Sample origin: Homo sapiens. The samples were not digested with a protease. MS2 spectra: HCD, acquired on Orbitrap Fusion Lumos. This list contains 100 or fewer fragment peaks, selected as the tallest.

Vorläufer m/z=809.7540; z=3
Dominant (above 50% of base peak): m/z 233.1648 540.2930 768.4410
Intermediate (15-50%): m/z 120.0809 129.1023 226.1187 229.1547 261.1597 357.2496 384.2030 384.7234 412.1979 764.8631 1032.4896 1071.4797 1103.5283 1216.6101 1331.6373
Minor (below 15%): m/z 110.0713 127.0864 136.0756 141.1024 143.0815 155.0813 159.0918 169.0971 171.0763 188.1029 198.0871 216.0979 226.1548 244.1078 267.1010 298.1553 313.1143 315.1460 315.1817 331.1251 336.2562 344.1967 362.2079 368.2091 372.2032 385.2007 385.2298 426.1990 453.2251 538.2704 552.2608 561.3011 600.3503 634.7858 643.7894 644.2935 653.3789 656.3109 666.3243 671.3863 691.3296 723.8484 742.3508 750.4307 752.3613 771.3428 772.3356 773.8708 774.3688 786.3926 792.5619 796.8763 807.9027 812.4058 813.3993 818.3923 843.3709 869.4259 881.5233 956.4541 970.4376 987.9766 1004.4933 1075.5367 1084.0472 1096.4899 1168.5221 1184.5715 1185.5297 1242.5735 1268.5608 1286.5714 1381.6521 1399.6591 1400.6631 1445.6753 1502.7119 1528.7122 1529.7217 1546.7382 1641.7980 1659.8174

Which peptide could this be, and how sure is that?
1. FITAQNHGYALDNTLPAGWKPL	99%

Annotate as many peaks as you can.
110.0713 -> imm(H), 120.0809 -> imm(F), 136.0756 -> imm(Y), 141.1024 -> internal PA-CO, 159.0918 -> imm(W), 169.0971 -> internal PA, 188.1029 -> internal NT-CO, 198.0871 -> internal NT-H2O, 216.0979 -> internal NT, 226.1187 -> internal PAG, 226.1548 -> internal KP, 229.1547 -> y2, 233.1648 -> a2, 244.1078 -> internal GW, 261.1597 -> b2, 313.1143 -> internal DNT-H2O, 315.1460 -> internal AGW, 315.1817 -> internal WK, 331.1251 -> internal DNT, 344.1967 -> b3-H2O, 357.2496 -> y3, 362.2079 -> b3, 372.2032 -> internal GWK, 384.7234 -> y7^2, 412.1979 -> internal PAGW, 540.2930 -> y10-NH3^2, 561.3011 -> b5, 600.3503 -> y5, 666.3243 -> b12^2, 671.3863 -> y6, 764.8631 -> b14-H2O^2, 768.4410 -> y7, 773.8708 -> b14^2, 774.3688 -> b14^2 isotope, 812.4058 -> b7, 869.4259 -> b8, 881.5233 -> y8, 1004.4933 -> a9, 1032.4896 -> b9, 1075.5367 -> y20-NH3^2, 1084.0472 -> y20^2, 1103.5283 -> b10, 1216.6101 -> b11, 1331.6373 -> b12, 1445.6753 -> b13, 1528.7122 -> b14-H2O, 1529.7217 -> b14-H2O isotope, 1546.7382 -> b14, 1641.7980 -> b15-H2O, 1659.8174 -> b15

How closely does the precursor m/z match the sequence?
From the calculated m/z, 809.7534, an error of +0.8 ppm follows.

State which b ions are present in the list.
b2, b3, b5, b7, b8, b9, b10, b11, b12, b13, b14 and b15.

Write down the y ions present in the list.
y2, y3, y5, y6, y7, y8 and y20.